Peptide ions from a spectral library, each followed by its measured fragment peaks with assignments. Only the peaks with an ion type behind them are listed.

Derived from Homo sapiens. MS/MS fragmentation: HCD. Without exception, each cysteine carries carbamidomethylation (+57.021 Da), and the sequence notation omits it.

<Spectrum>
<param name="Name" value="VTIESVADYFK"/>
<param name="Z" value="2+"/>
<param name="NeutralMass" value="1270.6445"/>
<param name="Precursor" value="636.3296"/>
<masses>120.081 129.102 130.086 136.076 147.113 173.128 183.113 187.144 197.128 201.123 215.139 243.133 294.181 296.196 350.134 457.244 572.267 643.310 742.378 829.408 940.440 958.451 1071.531</masses>
<heights>35.11 37.89 24.43 37.70 33.72 91.65 51.51 79.35 18.27 74.12 75.24 36.87 27.86 46.80 11.57 58.30 18.96 56.64 28.64 100.00 34.08 88.92 36.18</heights>
<label>"immonium F" "y1-H2O" "y1-NH3" "immonium Y" "y1" "a2" "b2-H2O" "TI-CO internal" "TI-H2O internal" "b2" "TI internal" "IE internal" "y2" "b3-H2O" "ADY internal" "y3" "y4" "y5" "y6" "y7" "y8-H2O" "y8" "y9"</label>
</Spectrum>
Assignment confidence: almost certain

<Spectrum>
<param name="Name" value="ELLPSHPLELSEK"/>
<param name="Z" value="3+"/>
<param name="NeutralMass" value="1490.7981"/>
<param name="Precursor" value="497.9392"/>
<masses>110.071 129.102 130.086 147.112 183.149 211.144 215.139 225.098 225.123 243.133 258.145 304.139 322.150 340.186 363.186 379.536 408.228 453.273 467.751 476.271 476.757 520.275 559.792 568.800 605.310 625.342 661.328 718.394 815.448 952.510 1039.537</masses>
<heights>53.88 13.02 8.76 11.54 8.41 5.89 43.72 15.21 8.10 16.15 6.50 19.68 15.09 8.92 10.91 20.37 12.47 5.34 8.50 14.40 30.89 11.24 5.25 57.08 13.38 9.51 5.88 10.57 100.00 6.62 7.48</heights>
<label>"immonium H" "y1-H2O" "y1-NH3" "y1" "LP-CO internal" "LP internal" "a2" "SH internal" "b2-H2O" "b2" "y2-H2O" "PSH-H2O internal" "PSH internal" "PLE internal" "y3" "y10³⁺" "y7²⁺" "b4" "y8-H2O²⁺" "y4" "y8²⁺" "y9²⁺" "y10-H2O²⁺" "y10²⁺" "y5" "y11²⁺" "PSHPLE internal" "y6" "y7" "y8" "y9"</label>
</Spectrum>
Assignment confidence: almost certain